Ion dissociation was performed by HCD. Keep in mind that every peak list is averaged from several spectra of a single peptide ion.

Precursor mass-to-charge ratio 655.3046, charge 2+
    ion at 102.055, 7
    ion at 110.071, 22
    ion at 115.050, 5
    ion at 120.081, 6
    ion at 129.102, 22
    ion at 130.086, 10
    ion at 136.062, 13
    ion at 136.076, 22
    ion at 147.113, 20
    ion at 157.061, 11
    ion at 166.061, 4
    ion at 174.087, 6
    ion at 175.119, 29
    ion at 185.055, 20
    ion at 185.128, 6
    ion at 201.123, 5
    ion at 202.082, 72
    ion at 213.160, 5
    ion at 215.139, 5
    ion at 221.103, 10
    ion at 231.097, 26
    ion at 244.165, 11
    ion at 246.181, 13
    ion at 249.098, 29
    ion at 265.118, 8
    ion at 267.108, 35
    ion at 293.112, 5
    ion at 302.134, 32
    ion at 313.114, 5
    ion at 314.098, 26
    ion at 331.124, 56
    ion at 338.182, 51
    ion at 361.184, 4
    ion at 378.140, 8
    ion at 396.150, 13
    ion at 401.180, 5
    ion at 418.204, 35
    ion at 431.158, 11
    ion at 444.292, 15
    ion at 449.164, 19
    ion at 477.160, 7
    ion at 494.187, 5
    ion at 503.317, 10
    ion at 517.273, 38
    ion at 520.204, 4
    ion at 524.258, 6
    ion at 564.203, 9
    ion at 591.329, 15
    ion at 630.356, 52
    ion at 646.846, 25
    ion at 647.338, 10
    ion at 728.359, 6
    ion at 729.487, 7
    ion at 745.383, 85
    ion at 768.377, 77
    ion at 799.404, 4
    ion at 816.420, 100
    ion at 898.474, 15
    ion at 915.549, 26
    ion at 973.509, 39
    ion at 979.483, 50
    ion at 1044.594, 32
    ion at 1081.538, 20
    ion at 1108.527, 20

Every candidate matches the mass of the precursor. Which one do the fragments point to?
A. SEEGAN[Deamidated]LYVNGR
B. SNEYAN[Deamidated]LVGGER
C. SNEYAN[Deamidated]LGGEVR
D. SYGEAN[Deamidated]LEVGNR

B - SNEYAN[Deamidated]LVGGER.

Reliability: 99%
Peak labels:
- imm E, 102.055
- int(GG), 115.050
- imm Y, 136.076
- a2, 174.087
- y1, 175.119
- b2-NH3, 185.055
- b2, 202.082
- int(LV), 213.160
- int(EY-CO), 265.118
- int(EY), 293.112
- b3-H2O, 313.114
- b3-NH3, 314.098
- b3, 331.124
- y3, 361.184
- y4-NH3, 401.180
- y4, 418.204
- b4-NH3, 477.160
- b4, 494.187
- y5, 517.273
- y6, 630.356
- y7-NH3, 728.359
- y7, 745.383
- y8, 816.420
- y9, 979.483
- y10, 1108.527